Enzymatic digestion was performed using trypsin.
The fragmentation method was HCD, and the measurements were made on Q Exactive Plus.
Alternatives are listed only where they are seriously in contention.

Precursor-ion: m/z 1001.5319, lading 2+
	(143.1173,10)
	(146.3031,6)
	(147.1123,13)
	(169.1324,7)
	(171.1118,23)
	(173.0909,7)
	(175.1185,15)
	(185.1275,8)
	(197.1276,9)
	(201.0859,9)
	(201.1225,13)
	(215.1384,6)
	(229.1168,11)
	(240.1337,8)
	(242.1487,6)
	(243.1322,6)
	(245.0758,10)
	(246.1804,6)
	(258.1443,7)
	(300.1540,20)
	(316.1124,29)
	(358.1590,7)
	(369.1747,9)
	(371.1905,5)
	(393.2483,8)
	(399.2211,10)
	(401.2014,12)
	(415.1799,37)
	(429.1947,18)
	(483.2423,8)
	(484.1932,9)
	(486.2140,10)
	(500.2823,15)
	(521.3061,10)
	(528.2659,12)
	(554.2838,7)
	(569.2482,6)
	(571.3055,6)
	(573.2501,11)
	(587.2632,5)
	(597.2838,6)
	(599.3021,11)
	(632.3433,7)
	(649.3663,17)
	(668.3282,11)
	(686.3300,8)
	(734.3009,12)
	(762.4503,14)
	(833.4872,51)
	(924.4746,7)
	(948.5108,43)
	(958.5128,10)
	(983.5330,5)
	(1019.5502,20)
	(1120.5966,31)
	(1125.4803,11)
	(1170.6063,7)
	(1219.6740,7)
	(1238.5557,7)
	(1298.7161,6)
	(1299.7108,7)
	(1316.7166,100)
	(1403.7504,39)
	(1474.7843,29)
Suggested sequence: VAEDIASPVTAN[Deamidated]AIQQFVK
Confidence: 99%
Chemical formula: C89H144N22O30
Precursor error: +3.7 ppm
Matched intensity: 76%
Order taken from the database: V1-A2
Annotated peaks: 147.1123 -> y1, 246.1804 -> y2, 393.2483 -> y3, 521.3061 -> y4, 649.3663 -> y5, 762.4503 -> y6, 833.4872 -> y7, 948.5108 -> y8, 1019.5502 -> y9, 1120.5966 -> y10, 1219.6740 -> y11, 1316.7166 -> y12, 1403.7504 -> y13, 1474.7843 -> y14, 171.1118 -> b2, 300.1540 -> b3, 415.1799 -> b4, 528.2659 -> b5, 599.3021 -> b6, 686.3300 -> b7, 632.3433 -> y5-NH3, 1298.7161 -> y12-H2O, 668.3282 -> b7-H2O, 143.1173 -> a2, 571.3055 -> a6, 169.1324 -> internal PV-CO, 173.0909 -> internal TA, 185.1275 -> internal IA, 197.1276 -> internal PV, 201.0859 -> internal AE, 201.1225 -> internal VT, 229.1168 -> internal DI, 242.1487 -> internal IQ, 245.0758 -> internal ED, 316.1124 -> internal AED, 358.1590 -> internal EDI, 371.1905 -> internal AN[Deamidated]AI, 429.1947 -> internal AEDI, 1299.7108 -> y12-H2O iso1